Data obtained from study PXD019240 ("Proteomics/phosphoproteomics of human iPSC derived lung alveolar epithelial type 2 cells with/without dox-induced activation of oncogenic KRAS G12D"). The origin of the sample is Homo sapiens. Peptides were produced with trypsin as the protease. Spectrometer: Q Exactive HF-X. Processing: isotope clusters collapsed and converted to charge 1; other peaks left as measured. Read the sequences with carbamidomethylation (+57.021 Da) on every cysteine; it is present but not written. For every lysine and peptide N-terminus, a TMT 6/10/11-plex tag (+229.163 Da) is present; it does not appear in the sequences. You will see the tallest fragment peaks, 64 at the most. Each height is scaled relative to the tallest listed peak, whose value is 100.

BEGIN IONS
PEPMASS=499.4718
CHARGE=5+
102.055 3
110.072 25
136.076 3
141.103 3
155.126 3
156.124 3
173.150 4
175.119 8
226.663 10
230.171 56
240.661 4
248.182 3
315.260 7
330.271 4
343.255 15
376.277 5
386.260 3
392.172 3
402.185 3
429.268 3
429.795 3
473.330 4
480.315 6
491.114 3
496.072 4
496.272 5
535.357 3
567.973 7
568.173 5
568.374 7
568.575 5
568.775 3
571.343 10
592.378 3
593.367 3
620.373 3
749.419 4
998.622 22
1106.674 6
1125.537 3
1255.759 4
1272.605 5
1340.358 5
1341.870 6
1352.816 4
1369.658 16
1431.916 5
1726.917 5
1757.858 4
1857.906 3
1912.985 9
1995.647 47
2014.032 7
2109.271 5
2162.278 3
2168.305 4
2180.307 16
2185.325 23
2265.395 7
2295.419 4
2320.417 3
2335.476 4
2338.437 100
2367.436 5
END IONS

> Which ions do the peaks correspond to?
y1 +R at 175.119; y3 +CG at 392.172; y7 at 1125.537; y8 +F at 1272.605; y9 +P at 1369.658; y10 +K at 1726.917; y12 +GE at 1912.985; y13 +T at 2014.032; b1 +I at 343.255; b2 +H at 480.315; b2 2+ at 240.661; b4-H2O at 620.373; b5-H2O at 749.419; b6-H2O at 1106.674; a1 at 315.260; parent-NH3 5+ at 496.072; immonium E at 102.055; immonium H at 110.072; whole tag at 230.171; parent-NH3 5+ 13C at 496.272

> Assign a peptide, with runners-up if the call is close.
IHTGEKPFKCSECGR 95%

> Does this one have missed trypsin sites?
Cleavage was missed after K9, for a total of 1.